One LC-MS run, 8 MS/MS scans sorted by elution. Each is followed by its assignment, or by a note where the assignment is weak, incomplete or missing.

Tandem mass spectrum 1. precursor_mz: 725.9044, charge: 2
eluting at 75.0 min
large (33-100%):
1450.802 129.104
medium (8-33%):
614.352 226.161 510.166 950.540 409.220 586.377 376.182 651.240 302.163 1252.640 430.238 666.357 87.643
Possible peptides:
1. KATEAILSLDSFR (prob. 0.90)
Fragment matches: 409.220 is y3, 430.238 is b4, 614.352 is b6, 950.540 is y8, 1450.802 is parent

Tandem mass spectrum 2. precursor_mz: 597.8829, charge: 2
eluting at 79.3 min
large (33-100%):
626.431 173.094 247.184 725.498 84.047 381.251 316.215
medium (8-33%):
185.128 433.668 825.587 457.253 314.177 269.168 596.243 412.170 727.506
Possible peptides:
1. LAEGVVPGIIVK (prob. 0.90)
Fragment matches: 84.047 is imm. E-H2O, 185.128 is b2, 314.177 is b3, 381.251 is internal-PGII, 626.431 is y6, 725.498 is y7

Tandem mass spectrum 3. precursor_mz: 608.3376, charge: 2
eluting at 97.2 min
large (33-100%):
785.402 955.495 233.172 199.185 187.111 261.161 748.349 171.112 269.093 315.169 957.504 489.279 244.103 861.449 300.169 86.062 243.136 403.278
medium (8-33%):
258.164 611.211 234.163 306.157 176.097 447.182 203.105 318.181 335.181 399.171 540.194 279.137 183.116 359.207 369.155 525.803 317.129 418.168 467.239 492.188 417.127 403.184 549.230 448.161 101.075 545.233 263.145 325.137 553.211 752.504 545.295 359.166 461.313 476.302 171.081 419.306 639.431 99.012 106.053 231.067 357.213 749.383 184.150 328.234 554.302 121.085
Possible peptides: unassigned

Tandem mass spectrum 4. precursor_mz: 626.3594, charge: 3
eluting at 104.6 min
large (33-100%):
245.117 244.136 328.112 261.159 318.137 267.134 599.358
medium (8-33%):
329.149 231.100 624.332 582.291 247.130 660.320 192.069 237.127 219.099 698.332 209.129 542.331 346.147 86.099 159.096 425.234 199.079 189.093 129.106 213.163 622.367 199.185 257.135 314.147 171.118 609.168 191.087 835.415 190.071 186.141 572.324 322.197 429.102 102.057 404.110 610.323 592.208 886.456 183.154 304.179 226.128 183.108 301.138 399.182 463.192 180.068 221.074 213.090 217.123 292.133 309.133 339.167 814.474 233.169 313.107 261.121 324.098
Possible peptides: none found

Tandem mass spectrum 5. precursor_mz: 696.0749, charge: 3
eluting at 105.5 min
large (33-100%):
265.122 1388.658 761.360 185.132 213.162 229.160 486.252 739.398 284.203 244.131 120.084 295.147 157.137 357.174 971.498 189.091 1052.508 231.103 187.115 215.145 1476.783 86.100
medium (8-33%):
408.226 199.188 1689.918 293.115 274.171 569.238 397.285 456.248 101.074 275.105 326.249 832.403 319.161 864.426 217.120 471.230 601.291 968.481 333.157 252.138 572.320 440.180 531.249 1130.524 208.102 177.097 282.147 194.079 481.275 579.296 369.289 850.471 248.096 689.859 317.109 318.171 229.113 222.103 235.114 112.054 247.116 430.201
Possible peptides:
1. AIVILVVNEGEAHVELVGPK (prob. 0.80)
Fragment matches: 86.100 is imm. L/I, 157.137 is a2, 185.132 is b2, 284.203 is b3, 369.289 is a4, 397.285 is b4, 689.859 is y13 2+, 739.398 is y14 2+, 1689.918 is y16

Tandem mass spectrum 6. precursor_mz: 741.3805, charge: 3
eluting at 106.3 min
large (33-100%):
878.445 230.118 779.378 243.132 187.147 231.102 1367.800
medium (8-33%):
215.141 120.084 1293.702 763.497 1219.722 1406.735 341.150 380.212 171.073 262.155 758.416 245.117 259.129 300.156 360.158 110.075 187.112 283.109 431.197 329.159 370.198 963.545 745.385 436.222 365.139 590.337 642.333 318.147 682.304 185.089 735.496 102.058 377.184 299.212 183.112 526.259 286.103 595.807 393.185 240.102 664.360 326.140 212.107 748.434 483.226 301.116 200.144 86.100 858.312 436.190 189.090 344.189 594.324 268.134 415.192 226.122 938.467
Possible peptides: no reliable match

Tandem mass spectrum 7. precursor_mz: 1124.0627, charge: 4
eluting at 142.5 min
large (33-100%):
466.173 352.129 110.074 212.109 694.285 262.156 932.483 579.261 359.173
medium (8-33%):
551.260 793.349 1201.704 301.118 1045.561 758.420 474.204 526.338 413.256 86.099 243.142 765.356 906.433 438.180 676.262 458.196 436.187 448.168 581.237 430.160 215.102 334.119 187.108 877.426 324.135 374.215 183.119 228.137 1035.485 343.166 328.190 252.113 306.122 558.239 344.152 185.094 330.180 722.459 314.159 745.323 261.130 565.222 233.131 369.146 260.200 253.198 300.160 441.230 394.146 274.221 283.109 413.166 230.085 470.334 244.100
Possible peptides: no reliable match

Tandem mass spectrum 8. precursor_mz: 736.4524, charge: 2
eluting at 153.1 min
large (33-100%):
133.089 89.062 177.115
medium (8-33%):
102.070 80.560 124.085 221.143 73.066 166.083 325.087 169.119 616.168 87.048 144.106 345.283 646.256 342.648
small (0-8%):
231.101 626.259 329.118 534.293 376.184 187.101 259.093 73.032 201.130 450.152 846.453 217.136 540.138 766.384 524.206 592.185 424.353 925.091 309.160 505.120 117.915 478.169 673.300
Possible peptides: none found

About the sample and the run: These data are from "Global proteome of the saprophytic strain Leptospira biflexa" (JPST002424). The study catalogues the global proteome of the saprophytic spirochete Leptospira biflexa serovar Patoc strain Patoc 1 (Paris). It compares the proteome with that of pathogenic Leptospira interrogans by orthology analysis. The runs are gel sections of SDS-PAGE lanes of L. biflexa protein samples. Experimental condition: organism: Leptospira biflexa; strain: serovar Patoc strain Patoc 1 (Paris); fraction: gel section 11. Digestion: trypsin. Data were collected on Q Exactive.